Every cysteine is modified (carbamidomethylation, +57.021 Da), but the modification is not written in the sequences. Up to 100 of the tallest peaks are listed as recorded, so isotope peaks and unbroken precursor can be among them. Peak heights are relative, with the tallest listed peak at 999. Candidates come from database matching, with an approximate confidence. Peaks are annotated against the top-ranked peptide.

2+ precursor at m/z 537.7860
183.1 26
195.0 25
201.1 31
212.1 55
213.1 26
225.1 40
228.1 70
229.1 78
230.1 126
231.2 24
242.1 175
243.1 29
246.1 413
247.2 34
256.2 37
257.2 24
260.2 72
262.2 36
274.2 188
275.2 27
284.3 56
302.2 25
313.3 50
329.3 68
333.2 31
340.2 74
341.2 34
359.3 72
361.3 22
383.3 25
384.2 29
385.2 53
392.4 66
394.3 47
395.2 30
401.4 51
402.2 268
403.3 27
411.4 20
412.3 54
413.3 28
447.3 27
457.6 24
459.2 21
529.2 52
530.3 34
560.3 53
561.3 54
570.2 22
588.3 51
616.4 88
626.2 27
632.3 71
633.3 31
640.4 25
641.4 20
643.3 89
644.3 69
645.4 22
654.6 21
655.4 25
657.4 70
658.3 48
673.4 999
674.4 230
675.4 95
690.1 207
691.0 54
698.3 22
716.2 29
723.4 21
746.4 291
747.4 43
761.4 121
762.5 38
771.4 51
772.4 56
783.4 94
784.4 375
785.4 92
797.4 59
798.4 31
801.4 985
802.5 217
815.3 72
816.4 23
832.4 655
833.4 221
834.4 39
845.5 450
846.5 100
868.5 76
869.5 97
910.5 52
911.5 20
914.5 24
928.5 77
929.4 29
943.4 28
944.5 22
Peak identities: 242.1 = y2-H2O, 246.1 = a2, 256.2 = b2-H2O, 260.2 = y2, 274.2 = b2, 359.3 = y3, 384.2 = b3-H2O, 385.2 = b3-NH3, 402.2 = b3, 403.3 = b3 isotope, 412.3 = y4-H2O, 459.2 = b4, 588.3 = b5, 616.4 = y6, 655.4 = y7-H2O, 673.4 = y7, 674.4 = y7 isotope, 698.3 = b7-H2O, 716.2 = b7, 783.4 = y8-H2O, 784.4 = y8-NH3, 785.4 = y8-NH3 isotope, 797.4 = b8-H2O, 801.4 = y8, 802.5 = y8 isotope, 910.5 = b9-H2O, 914.5 = y9, 928.5 = b9, 929.4 = b9 isotope
Shortlist:
* CLQGEGAVLK | 99%
Elemental formula: C45H79N13O15S
Precursor error: +3.3 ppm
Explained intensity: 50%
Bond coverage: 8 of 9
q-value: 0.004
Protein's organism: Bdellovibrio bacteriovorus
Cleavage: one end was not made by the enzyme
Stretches of unproven order: G6-A7

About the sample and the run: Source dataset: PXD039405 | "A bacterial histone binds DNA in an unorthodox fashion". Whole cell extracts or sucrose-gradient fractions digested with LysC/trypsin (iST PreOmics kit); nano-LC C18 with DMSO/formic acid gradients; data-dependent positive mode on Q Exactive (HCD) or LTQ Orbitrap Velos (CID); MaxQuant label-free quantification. Experimental condition: organism: Bdellovibrio bacteriovorus; material: cells; extract: sucrose gradient top fraction (soluble cytosolic proteins); method: LTQ Orbitrap Velos, CID, 120 min stepped gradient. The proteins underwent trypsin digestion. The data were collected using CID fragmentation. Low-resolution MS/MS; allow 0.5 m/z on fragment masses.